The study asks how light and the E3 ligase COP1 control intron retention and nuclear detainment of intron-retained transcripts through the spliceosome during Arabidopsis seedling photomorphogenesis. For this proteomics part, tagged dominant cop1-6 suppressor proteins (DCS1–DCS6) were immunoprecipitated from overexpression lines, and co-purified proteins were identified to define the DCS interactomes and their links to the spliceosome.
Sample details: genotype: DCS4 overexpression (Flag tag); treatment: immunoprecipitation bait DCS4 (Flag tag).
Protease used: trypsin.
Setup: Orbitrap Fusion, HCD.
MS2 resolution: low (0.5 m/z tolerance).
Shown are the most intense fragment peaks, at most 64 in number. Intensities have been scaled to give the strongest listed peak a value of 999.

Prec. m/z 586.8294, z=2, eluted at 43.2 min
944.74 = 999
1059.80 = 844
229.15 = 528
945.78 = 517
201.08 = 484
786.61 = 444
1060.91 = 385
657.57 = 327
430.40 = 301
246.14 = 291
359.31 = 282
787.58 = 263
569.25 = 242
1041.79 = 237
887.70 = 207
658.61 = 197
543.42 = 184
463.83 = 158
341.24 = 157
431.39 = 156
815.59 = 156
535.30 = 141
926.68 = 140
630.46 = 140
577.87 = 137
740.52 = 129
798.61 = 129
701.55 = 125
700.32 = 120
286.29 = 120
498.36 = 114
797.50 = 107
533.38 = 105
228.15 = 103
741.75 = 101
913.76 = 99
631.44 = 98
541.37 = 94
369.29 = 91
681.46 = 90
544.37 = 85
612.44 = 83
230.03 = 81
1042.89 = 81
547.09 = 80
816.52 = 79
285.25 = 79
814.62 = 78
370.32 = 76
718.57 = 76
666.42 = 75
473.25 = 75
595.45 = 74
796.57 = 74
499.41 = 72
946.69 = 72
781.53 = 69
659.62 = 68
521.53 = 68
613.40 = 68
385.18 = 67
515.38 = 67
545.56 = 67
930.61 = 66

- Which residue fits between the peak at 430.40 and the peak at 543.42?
  A gap of 113.02 fits leucine or isoleucine (L/I), residue mass 113.08.

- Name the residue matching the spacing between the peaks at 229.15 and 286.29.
  The gap comes to 57.14. The residue that fits is glycine (G), residue mass 57.02.

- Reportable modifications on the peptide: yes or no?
  No modifications to list.

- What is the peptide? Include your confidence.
  LDGTENIALVK
Posterior probability: 99%

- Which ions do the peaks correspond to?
  201.08 a2 | 228.15 y2-H2O | 229.15 b2 | 246.14 y2 | 286.29 b3 | 341.24 y3-H2O | 359.31 y3 or a4 | 369.29 b4-H2O | 430.40 y4 | 473.25 y9²⁺ | 498.36 b5-H2O | 521.53 y10-H2O²⁺ | 543.42 y5 | 544.37 y5 isotope | 577.87 precursor-H2O²⁺ | 612.44 b6-H2O | 630.46 b6 | 657.57 y6 | 786.61 y7 | 787.58 y7 isotope | 796.57 b8-H2O | 797.50 b8-NH3 | 814.62 b8 | 887.70 y8 | 926.68 y9-H2O | 944.74 y9 | 945.78 y9 isotope | 1059.80 y10 | 1060.91 y10 isotope

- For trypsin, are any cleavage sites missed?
  No missed cleavages.